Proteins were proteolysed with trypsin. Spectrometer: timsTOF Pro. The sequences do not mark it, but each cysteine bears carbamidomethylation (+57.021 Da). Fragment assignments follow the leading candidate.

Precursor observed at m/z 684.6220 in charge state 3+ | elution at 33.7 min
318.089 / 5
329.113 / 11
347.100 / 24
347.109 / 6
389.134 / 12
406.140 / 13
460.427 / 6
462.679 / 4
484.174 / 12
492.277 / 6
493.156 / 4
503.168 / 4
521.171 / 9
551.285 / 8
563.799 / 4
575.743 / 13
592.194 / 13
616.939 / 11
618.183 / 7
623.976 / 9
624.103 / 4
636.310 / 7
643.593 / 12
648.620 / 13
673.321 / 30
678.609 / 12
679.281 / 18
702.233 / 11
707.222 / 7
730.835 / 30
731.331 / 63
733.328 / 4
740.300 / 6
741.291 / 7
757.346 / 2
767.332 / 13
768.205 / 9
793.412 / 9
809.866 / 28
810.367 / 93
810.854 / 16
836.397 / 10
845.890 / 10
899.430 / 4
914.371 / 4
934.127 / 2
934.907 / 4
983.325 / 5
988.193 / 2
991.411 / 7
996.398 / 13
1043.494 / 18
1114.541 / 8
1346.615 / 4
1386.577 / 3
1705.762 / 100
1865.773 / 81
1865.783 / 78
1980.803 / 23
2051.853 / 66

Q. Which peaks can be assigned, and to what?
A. b3 = 347.100; CSSA internal = 406.140; y4 = 492.277; b5 = 521.171; b6 = 592.194; y13++ = 673.321; prec-H2O+++ = 678.609; b7 = 707.222; y14++ = 730.835; y15-H2O++ = 757.346; y16++ = 809.866; y9 = 1043.494; y10 = 1114.541; y17 = 1705.762; y18 = 1865.783; y19 = 1980.803; prec = 2051.853

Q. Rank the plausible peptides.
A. {"ADCSSADGSSAGGHWNPTFK": "near certain, 99%"}

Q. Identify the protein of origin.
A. Superoxide dismutase [Cu-Zn] (SAMN05444388_102317, A0A1M6XA51), residues 77 to 96.

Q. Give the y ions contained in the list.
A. y4, y9, y10, y13, y14, y16, y17, y18 and y19.

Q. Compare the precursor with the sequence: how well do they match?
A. The deviation from the calculated m/z of 684.6219 is +0.1 ppm.

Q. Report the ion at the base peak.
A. You are looking at y17 at m/z 1705.762, which corresponds to the last 17 residues (SSADGSSAGGHWNPTFK), charge 1+.